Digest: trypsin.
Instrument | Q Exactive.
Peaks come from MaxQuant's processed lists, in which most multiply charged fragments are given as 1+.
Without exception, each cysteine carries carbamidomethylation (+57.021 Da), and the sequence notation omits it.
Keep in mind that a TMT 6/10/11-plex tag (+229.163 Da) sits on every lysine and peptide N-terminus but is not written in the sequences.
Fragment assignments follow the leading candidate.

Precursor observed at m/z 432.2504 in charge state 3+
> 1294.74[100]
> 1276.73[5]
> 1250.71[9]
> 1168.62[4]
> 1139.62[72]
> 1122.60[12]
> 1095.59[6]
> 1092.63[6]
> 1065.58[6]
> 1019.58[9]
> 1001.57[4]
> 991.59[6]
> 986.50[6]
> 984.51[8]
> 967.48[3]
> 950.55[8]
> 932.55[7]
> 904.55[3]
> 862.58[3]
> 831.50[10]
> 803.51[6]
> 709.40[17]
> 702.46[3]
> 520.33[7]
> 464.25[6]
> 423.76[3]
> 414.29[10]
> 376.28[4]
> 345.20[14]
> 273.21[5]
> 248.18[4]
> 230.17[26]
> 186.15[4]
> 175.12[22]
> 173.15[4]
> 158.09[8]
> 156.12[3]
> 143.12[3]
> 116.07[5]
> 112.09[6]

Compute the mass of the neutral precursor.
Mass (neutral) 1293.729 Da, computed as (m/z − 1.00728) × 3.

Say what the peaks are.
{"112.09": "immonium R-17", "158.09": "y1-17", "175.12": "y1", "230.17": "tag ion", "345.20": "b1", "464.25": "y4", "702.46": "b2", "803.51": "a3", "831.50": "b3", "904.55": "a4", "932.55": "b4", "950.55": "y6", "991.59": "a5", "1001.57": "b5-18", "1019.58": "b5", "1294.74": "p"}

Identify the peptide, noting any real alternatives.
#1 DKETSTR, 0.99

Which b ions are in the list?
b1, b2, b3, b4 and b5.

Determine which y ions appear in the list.
y1, y4 and y6.